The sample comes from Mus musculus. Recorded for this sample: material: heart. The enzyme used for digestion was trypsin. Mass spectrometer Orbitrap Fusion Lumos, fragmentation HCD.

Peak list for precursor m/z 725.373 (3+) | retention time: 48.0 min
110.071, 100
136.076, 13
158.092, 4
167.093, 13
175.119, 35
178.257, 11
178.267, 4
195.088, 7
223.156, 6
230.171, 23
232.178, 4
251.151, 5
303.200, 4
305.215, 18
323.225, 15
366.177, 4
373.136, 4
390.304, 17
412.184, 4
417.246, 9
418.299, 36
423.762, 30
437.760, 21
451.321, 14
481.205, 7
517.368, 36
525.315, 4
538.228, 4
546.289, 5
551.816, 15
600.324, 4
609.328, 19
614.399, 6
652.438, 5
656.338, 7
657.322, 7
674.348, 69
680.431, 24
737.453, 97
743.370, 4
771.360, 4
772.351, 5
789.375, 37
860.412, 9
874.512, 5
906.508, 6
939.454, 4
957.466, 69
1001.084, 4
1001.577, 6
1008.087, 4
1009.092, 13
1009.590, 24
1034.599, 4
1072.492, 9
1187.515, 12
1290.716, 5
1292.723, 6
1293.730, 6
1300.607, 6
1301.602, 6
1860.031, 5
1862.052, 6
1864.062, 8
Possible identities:
  [TMTpro]-IVYGHLDDPAN[Deamidated]QEIER 0.99
Modified residues: a TMTpro tag on the N-terminus and deamidation on N11; Molecular formula: C89[13C]7H149N23[15N]2O32; Theoretical neutral mass: 2173.0976 Da; Share of listed intensity explained: 78%; Cleavages seen: 14 of 15; Protein: Aconitate hydratase, mitochondrial (Aco2, Q99KI0); Location: 69-84; Protein's organism: Mus musculus; Precursor neutral mass: 2173.097 Da; Order not shown by the fragments: I14-E15
Peaks accounted for: 175.119 y_1 | 417.246 y_3 | 546.289 y_4 | 674.348 y_5 | 789.375 y_6 | 860.412 y_7 | 957.466 y_8 | 1072.492 y_9 | 1187.515 y_10 | 1300.607 y_11 | 418.299 b_1 | 517.368 b_2 | 680.431 b_3 | 737.453 b_4 | 874.512 b_5 | 437.760 b_5++ | 551.816 b_7++ | 609.328 b_8++ | 158.092 y_1-NH3 | 656.338 y_5-H2O | 657.322 y_5-NH3 | 771.360 y_6-H2O | 772.351 y_6-NH3 | 939.454 y_8-H2O | 600.324 b_8-H2O++ | 390.304 a_1 | 652.438 a_3 | 167.093 GH-CO internal | 195.088 GH internal | 223.156 HL-CO internal | 251.151 HL internal | 366.177 HLD internal | 373.136 N[Deamidated]QE internal | 412.184 PAN[Deamidated]Q internal | 481.205 HLDD internal | 110.071 immonium H | 136.076 immonium Y | 305.215 cleaved tag | 1301.602 y_11 isotope